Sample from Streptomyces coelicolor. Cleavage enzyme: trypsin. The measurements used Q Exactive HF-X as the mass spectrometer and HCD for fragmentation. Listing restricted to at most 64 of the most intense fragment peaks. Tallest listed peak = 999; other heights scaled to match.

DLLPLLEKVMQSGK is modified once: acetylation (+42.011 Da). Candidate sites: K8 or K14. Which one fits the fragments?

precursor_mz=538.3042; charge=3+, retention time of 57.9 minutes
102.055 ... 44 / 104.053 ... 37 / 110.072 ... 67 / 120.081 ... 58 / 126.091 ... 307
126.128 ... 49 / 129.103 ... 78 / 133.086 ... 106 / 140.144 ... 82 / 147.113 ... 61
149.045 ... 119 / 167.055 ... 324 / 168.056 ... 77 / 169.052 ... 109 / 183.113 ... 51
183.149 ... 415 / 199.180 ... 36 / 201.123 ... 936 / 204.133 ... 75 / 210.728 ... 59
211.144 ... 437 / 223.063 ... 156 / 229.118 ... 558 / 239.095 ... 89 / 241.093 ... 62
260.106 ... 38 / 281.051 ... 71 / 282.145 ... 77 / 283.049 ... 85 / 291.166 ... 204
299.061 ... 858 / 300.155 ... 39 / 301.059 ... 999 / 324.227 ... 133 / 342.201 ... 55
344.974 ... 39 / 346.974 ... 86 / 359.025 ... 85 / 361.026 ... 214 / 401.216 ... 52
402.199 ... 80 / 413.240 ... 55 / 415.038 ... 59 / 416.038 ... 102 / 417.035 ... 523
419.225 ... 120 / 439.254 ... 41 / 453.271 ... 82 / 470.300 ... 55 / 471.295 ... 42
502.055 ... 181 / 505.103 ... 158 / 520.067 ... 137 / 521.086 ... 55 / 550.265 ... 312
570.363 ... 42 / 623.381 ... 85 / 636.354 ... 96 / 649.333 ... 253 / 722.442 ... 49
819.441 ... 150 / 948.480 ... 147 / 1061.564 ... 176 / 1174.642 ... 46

The position is K8, as in DLLPLLEK[Acetyl]VMQSGK. Supporting ion data: y3 at 291.166, y5 at 550.265 and y6 at 649.333. Fit: K8, not K14.

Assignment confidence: firm
Peak assignments:
ion	m/z
immonium E	102.06
immonium M	104.05
immonium K(ac)-17	126.09
y1-18	129.10
y1	147.11
a2	201.12
y2	204.13
b2	229.12
y3	291.17
internal LLP	324.23
b3	342.20
y4-18	401.22
y4-17	402.20
internal LEK[Acetyl]	413.24
y4	419.23
b4	439.25
internal PLLE	453.27
y5	550.27
y11^2+	636.35
y6	649.33
internal PLLEK[Acetyl]V	722.44
y7	819.44
y8	948.48
y9	1061.56
y10	1174.64